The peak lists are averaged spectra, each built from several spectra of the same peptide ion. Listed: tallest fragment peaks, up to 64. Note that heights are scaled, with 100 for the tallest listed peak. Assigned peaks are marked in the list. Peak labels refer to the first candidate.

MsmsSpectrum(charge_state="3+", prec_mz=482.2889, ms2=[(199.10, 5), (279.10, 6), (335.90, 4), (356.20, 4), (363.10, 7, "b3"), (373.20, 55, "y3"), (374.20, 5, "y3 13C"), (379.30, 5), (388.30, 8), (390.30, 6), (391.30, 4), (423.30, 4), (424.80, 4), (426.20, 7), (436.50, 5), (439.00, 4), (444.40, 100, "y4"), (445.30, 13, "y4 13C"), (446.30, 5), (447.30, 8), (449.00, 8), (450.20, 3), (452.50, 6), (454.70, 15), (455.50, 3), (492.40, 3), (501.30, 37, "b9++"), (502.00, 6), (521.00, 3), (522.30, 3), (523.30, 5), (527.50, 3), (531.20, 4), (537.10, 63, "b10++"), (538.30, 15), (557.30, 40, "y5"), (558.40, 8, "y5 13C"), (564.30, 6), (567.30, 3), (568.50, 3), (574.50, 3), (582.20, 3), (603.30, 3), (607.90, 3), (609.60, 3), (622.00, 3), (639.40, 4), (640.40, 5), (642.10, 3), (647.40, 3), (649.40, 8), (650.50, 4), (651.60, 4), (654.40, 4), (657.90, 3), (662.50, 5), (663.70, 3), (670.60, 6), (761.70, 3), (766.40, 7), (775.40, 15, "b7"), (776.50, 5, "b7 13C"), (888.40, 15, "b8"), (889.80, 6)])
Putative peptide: KAYPTTLILAPTR (99%)
PTMs: none | Elemental formula: C67H113N17O18 | Matched intensity: 59% | Protein: ATP-dependent RNA helicase ded1 (ded1, O13370) | Protein positions: 253-265 | Organism: Schizosaccharomyces pombe

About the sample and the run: The sample material stems from Schizosaccharomyces pombe. Precursors were fragmented using CID. Low-resolution MS/MS; allow 0.5 m/z on fragment masses.